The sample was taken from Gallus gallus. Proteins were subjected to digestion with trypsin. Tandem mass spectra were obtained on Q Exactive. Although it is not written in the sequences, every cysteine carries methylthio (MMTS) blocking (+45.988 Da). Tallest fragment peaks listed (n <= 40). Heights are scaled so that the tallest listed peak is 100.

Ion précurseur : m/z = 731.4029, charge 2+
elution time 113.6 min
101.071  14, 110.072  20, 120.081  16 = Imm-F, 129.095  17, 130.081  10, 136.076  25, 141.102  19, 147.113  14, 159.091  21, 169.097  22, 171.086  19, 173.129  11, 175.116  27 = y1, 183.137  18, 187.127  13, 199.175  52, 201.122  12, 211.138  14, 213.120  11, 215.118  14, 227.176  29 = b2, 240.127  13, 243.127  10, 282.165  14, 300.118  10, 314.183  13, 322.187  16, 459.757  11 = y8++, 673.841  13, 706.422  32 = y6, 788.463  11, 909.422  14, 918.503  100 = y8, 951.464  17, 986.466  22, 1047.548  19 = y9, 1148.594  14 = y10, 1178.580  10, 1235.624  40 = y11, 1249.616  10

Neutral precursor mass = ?
1460.791 Da, the result of (m/z minus 1.00728) times 2.

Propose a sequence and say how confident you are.
LLSTEPDGTFLLR
P(correct): 0.99

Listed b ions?
b2.